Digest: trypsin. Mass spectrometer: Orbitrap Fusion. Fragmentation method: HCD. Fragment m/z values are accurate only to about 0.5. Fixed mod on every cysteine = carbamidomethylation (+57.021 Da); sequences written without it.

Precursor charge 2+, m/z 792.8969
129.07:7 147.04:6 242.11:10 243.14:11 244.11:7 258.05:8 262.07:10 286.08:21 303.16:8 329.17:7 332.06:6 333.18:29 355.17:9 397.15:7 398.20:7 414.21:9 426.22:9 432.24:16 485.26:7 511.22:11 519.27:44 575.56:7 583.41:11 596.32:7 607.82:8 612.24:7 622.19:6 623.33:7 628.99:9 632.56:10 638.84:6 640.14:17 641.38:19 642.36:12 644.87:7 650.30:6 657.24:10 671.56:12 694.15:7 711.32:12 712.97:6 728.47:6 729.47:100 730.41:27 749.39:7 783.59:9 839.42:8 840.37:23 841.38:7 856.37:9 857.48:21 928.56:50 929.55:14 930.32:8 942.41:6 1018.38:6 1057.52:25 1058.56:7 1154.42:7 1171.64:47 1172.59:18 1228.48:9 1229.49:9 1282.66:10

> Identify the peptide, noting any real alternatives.
DGLQNEAQPISVADK
Confidence: 99%
Also possible: -

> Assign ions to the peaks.
147.04  y1
262.07  y2
333.18  y3
432.24  y4
519.27  y5
632.56  y6
729.47  y7
857.48  y8
928.56  y9
1057.52  y10
1171.64  y11
650.30  y12²⁺
286.08  b3
414.21  b4
657.24  b6
728.47  b7
856.37  b8
129.07  y1-H2O
840.37  y8-NH3
1282.66  y12-NH3
641.38  y12-H2O²⁺
397.15  b4-NH3
511.22  b5-NH3
640.14  b6-NH3
711.32  b7-NH3
258.05  a3
839.42  y8-H2O or b8-NH3
730.41  y7+i
841.38  y8-NH3+i
929.55  y9+i
1058.56  y10+i
1172.59  y11+i

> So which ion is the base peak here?
mz=729.47; ion=y7; description=the last 7 residues (PISVADK), charge 1+

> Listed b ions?
b3, b4, b6, b7 and b8.

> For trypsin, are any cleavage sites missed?
Zero.

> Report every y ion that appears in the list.
y1, y2, y3, y4, y5, y6, y7, y8, y9, y10, y11 and y12.